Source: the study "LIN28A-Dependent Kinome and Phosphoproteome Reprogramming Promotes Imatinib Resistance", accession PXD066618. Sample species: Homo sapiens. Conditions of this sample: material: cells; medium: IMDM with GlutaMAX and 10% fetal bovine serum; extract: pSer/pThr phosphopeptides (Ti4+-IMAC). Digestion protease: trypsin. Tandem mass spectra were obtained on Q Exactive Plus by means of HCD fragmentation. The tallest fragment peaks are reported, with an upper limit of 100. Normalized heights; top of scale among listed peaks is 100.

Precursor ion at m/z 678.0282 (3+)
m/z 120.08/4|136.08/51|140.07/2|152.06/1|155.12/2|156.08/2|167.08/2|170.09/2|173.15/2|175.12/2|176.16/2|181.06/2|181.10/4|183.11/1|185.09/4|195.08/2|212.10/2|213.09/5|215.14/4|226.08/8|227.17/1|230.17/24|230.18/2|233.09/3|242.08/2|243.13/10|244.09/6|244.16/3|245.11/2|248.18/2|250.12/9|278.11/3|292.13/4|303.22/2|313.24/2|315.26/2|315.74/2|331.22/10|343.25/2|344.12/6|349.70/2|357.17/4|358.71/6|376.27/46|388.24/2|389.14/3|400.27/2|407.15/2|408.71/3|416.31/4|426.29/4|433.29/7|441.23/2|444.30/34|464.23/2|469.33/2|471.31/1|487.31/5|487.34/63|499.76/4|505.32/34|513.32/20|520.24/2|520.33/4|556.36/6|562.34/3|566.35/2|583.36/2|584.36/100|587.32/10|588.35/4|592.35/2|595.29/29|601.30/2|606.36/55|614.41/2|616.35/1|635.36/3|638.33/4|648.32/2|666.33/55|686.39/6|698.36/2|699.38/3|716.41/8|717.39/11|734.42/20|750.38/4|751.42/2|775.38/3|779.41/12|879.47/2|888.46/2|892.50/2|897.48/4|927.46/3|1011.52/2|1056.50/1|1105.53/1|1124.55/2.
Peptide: (+229.16)-TIC(+47.98)AILENYQTEK(+229.16) (confidence 0.90)
Mods: a TMT 6/10/11-plex tag on the N-terminus, trioxidation on C3 and a TMT 6/10/11-plex tag on K13; Chemical formula: C82[13C]8H148N18[15N]2O30S; Share of listed intensity explained: 59%; From protein: Serine--tRNA ligase, cytoplasmic (SARS1, P49591); Location: 436-448; Protein's organism: Homo sapiens; Observed mass: 2031.063 Da; Order not fixed by the main ion series: none
Peak labels: 136.08 = Y immonium, 215.14 = LE-CO internal, 226.08 = EN-H2O internal, 227.17 = IL internal, 230.17 = intact tag, 243.13 = LE internal, 244.09 = EN internal, 244.16 = y2-H2O 2+, 250.12 = NY-CO internal, 278.11 = NY internal, 292.13 = YQ internal, 303.22 = a1, 331.22 = b1, 357.17 = LEN internal, 358.71 = y4-H2O 2+, 376.27 = y1, 389.14 = ENY-H2O internal, 407.15 = ENY internal, 416.31 = a2, 426.29 = b2-H2O, 444.30 = b2, 487.31 = y2-H2O, 505.32 = y2, 520.24 = LENY internal, 588.35 = y3-H2O, 595.29 = b3, 606.36 = y3, 638.33 = a4, 648.32 = b4-H2O, 666.33 = b4, 716.41 = y4-H2O, 717.39 = y4-NH3, 734.42 = y4, 751.42 = a5, 779.41 = b5, 879.47 = y5-H2O, 892.50 = b6, 897.48 = y5, 1011.52 = y6